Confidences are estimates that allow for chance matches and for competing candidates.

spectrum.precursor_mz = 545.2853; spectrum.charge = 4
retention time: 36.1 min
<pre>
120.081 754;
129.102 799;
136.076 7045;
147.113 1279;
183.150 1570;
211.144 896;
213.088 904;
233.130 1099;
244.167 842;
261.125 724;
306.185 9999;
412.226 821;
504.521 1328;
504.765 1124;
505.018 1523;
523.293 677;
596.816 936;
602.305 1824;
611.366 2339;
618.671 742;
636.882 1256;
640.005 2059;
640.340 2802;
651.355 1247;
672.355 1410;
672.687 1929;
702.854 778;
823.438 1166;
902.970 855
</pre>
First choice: YPLAVRPFYTM[Oxidation]PDPRNPK
Reliability: 0.90
PTMs: oxidation on M11 | Formula: C101H152N26O26S | Explained intensity: 84% | Protein's organism: Homo sapiens
Annotation: {"147.113": "y1", "244.167": "y2", "611.366": "y5", "306.185": "y5^2", "823.438": "y7", "412.226": "y7^2", "902.970": "y15^2", "602.305": "y15^3", "640.005": "y16^3", "672.355": "y17^3", "504.521": "y17^4", "261.125": "b2", "129.102": "y1-H2O", "233.130": "a2", "183.150": "PL-CO internal", "211.144": "PL internal", "213.088": "PD internal", "120.081": "imm F", "136.076": "imm Y", "640.340": "y16^3+i", "672.687": "y17^3+i"}

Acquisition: Species sampled: Homo sapiens. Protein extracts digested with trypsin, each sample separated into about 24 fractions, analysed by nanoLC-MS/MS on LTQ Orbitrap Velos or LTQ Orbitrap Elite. Digest: trypsin. The method of fragmentation was HCD.